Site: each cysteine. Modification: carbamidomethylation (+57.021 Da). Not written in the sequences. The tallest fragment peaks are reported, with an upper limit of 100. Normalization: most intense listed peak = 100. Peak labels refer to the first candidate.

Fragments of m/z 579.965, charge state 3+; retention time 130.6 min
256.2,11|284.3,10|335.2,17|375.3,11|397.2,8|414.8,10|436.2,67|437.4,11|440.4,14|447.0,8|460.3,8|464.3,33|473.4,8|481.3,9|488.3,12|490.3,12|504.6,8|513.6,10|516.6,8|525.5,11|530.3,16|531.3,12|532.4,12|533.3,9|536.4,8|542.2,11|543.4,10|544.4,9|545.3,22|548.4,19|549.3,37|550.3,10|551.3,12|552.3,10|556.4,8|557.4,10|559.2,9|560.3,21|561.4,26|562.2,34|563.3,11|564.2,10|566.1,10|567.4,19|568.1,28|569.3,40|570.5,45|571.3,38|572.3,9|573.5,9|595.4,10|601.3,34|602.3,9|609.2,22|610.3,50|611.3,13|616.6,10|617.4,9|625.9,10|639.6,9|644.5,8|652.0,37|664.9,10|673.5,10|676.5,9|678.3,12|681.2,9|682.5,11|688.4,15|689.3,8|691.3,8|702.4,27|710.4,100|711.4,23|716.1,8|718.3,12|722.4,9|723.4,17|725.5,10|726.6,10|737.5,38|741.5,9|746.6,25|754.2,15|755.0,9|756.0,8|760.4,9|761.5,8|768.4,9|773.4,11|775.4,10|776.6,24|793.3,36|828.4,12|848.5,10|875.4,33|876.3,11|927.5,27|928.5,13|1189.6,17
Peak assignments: y2 = 335.2; y3 = 436.2; y4 = 549.3; y5 = 678.3; y6 = 793.3; y7^2 = 447.0; y8^2 = 490.3; y10^2 = 569.3; y11^2 = 625.9; y12^2 = 682.5; y13^2 = 746.6; b3 = 375.3; b4 = 488.3; b5 = 601.3; b6 = 688.4; b9^2 = 473.4; b11 = 1189.6; b11^2 = 595.4; b12^2 = 652.0; b13^2 = 702.4; b9-H2O^2 = 464.3; y3 iso1 = 437.4; y4 iso1 = 550.3; b5 iso1 = 602.3; b6 iso1 = 689.3
Leading candidate: VFQILSASVDELTCR [99%]
Formula: C75H124N20O25S
Calculated mass: 1736.8767 Da
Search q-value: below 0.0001

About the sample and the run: Source organism: Magallana gigas. Recorded for this sample: material: gill mitochondria; extract: phosphoprotein-enriched mitochondrial proteins. Protease for the digest: trypsin. Ions fragmented via CID. Fragment tolerance: 0.5 m/z.